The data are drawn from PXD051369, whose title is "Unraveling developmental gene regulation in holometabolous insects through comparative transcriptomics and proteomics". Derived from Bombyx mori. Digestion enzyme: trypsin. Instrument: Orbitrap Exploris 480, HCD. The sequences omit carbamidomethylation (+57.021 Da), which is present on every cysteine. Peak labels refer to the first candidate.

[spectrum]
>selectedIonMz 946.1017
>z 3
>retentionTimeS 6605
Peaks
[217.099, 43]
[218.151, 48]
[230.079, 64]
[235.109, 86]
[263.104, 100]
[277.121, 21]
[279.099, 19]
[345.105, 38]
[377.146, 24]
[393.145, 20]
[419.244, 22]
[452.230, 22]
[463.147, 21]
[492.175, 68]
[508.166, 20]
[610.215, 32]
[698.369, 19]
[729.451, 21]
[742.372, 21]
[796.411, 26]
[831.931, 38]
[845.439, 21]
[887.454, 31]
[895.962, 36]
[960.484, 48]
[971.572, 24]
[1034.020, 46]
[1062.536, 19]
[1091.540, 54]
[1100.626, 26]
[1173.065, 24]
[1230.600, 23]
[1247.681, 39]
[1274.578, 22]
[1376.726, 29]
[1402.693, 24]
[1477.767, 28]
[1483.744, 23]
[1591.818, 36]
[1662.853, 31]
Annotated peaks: y2 (218.151), int(DN) (230.079), a2 (235.109), b2 (263.104), int(FE) (277.121), int(DY) (279.099), int(DND) (345.105), b3 (377.146), int(NDY) (393.145), b4 (492.175), y13^2 (796.411), y14^2 (831.931), y15-NH3^2 (887.454), y15^2 (895.962), y16^2 (960.484), y8 (971.572), y17^2 (1034.020), y18^2 (1091.540), y9 (1100.626), y19^2 (1173.065), y10 (1247.681), y11 (1376.726), y12 (1477.767), y13 (1591.818), y14 (1662.853)
What it could be:
  FDNDYDFEQANTEFEELRNQLAK | 0.99
Error: +7.4 ppm
Backbone bonds with an ion: 15 of 22
Residues whose order the peaks leave open: F1-D2, E16-L21, A22-K23